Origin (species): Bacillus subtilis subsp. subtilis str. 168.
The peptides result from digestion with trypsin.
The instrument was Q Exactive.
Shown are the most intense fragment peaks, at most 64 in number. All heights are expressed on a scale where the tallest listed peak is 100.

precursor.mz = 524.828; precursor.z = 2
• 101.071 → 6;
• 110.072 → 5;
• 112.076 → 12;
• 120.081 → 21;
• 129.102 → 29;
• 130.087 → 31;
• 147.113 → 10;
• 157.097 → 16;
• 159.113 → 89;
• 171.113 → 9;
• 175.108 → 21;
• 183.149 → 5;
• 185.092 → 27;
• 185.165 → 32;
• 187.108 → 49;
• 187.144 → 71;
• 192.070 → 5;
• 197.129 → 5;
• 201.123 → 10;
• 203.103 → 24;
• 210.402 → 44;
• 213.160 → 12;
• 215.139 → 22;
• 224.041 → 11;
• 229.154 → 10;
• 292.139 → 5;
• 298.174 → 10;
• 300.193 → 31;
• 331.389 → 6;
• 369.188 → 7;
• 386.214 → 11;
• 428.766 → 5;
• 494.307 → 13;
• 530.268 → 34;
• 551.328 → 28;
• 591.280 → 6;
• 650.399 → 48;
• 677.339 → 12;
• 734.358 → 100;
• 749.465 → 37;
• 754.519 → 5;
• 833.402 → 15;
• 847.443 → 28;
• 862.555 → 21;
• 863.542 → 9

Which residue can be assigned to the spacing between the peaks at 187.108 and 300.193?
The residue mass of leucine or isoleucine (L/I) is 113.084, which matches the gap of 113.085.

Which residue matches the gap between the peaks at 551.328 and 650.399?
The gap equals 99.071 and corresponds to valine (V), which has a residue mass of 99.068.

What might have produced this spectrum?
SVIVVGPHLK - secure

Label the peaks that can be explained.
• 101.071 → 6 unknown;
• 110.072 → 5 imm H;
• 112.076 → 12 unknown;
• 120.081 → 21 unknown;
• 129.102 → 29 y1-H2O;
• 130.087 → 31 y1-NH3;
• 147.113 → 10 y1;
• 157.097 → 16 unknown;
• 159.113 → 89 a2;
• 171.113 → 9 unknown;
• 175.108 → 21 unknown;
• 183.149 → 5 unknown;
• 185.092 → 27 unknown;
• 185.165 → 32 unknown;
• 187.108 → 49 b2;
• 187.144 → 71 unknown;
• 192.070 → 5 unknown;
• 197.129 → 5 unknown;
• 201.123 → 10 unknown;
• 203.103 → 24 unknown;
• 210.402 → 44 unknown;
• 213.160 → 12 unknown;
• 215.139 → 22 unknown;
• 224.041 → 11 unknown;
• 229.154 → 10 unknown;
• 292.139 → 5 int. GPH;
• 298.174 → 10 unknown;
• 300.193 → 31 b3;
• 331.389 → 6 unknown;
• 369.188 → 7 unknown;
• 386.214 → 11 unknown;
• 428.766 → 5 unknown;
• 494.307 → 13 y4;
• 530.268 → 34 unknown;
• 551.328 → 28 y5;
• 591.280 → 6 unknown;
• 650.399 → 48 y6;
• 677.339 → 12 unknown;
• 734.358 → 100 unknown;
• 749.465 → 37 y7;
• 754.519 → 5 unknown;
• 833.402 → 15 unknown;
• 847.443 → 28 unknown;
• 862.555 → 21 y8;
• 863.542 → 9 unknown

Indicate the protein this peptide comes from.
DNA-directed RNA polymerase subunit beta' (rpoC, P37871), residues 342 to 351.

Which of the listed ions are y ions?
y1, y4, y5, y6, y7 and y8.

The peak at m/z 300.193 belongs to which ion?
m/z 300.193 is identified as b3, representing the first 3 residues (SVI), charge 1+.